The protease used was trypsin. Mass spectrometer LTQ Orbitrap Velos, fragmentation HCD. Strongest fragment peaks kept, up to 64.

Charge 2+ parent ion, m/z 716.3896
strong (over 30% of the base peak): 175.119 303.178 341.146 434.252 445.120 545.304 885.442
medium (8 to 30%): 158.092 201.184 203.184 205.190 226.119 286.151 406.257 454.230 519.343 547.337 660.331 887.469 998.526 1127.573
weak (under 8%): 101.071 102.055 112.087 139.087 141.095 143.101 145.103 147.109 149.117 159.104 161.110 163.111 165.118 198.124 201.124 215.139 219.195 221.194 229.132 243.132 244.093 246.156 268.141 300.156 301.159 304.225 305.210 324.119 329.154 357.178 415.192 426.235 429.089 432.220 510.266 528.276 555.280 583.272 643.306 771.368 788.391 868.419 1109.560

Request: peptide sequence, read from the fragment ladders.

Precursor: m/z 716.3896; charge: 2+; neutral mass: 1430.765 Da.

Take water plus a proton (19.018) as the start and read the y series from the C-terminus:
y1 175.119: +156.101 = R
y2 246.156: +71.037 = A
y3 303.178: +57.022 = G
y4 432.220: +129.042 = E
y5 545.304: +113.084 = L/I
y6 660.331: +115.027 = D
y7 788.391: +128.060 = Q
y8 885.442: +97.051 = P
y9 998.526: +113.084 = L/I
Going from the last y ion to the whole peptide (MH+): 433.25 = E with the terminal +304.21

Starting from a proton (1.007), the b series reads from the N-terminus:
b1 434.252: +433.245 = E with the terminal +304.21
b2 547.337: +113.085 = L/I
b ion 887.469: +340.132 = a gap, left open

The peptide that matches is (+304.21)-ELPQDLEGAR, with a calculated mass of 1430.767 Da. Telling L from I takes more than these masses.

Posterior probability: 99%
Fragment ions: 434.252 is b1, 545.304 is y5, 341.146 is int(PQD), 303.178 is y3, 175.119 is y1, 885.442 is y8, 547.337 is b2, 158.092 is y1-17, 226.119 is int(PQ), 454.230 is int(LPQD), 286.151 is y3-17, 406.257 is a1, 998.526 is y9, 660.331 is y6, 519.343 is a2, 887.469 is b5, 432.220 is y4, 583.272 is int(PQDLE), 112.087 is Imm-R-17, 788.391 is y7, 868.419 is y8-17, 244.093 is int(QD), 415.192 is y4-17, 229.132 is y2-17, 198.124 is int(PQ-28), 246.156 is y2, 528.276 is y5-17, 300.156 is int(LEG), 305.210 is cleaved tag, 243.132 is int(LE), 102.055 is Imm-E, 215.139 is int(LE-28), 771.368 is y7-17, 357.178 is int(QDL), 101.071 is Imm-Q, 643.306 is y6-17